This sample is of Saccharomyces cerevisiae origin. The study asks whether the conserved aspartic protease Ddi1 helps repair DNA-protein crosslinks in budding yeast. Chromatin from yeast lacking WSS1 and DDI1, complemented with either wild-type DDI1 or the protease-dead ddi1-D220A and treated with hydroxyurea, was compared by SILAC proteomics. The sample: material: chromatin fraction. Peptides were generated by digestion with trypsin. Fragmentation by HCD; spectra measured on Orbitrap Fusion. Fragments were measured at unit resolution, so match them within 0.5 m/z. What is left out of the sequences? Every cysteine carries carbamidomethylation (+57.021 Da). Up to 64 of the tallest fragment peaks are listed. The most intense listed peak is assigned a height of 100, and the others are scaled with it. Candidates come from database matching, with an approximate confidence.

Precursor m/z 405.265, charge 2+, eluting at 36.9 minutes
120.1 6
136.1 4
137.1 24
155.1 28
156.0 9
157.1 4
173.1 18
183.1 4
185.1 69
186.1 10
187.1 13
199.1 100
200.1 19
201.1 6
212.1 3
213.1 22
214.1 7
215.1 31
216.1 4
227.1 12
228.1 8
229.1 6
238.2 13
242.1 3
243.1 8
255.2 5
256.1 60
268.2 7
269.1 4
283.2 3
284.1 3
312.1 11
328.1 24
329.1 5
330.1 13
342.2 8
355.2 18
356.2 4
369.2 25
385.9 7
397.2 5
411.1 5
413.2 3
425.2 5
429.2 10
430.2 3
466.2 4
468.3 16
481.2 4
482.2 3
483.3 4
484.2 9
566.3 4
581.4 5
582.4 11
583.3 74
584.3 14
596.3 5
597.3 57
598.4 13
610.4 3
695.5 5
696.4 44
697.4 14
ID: LIDVITK[Label:13C(6)15N(2)], probability 70% or ILDVLTK[Label:13C(6)15N(2)], probability 30%
Observed mass: 808.515 Da
Explained peaks for the leading candidate: 155.1 = y(1), 256.1 = y(2), 369.2 = y(3), 468.3 = y(4), 583.3 = y(5), 696.4 = y(6), 227.1 = b(2), 342.2 = b(3), 137.1 = y(1)-H2O, 238.2 = y(2)-H2O, 566.3 = y(5)-NH3, 199.1 = a(2), 413.2 = a(4), 584.3 = y(5) isotope, 697.4 = y(6) isotope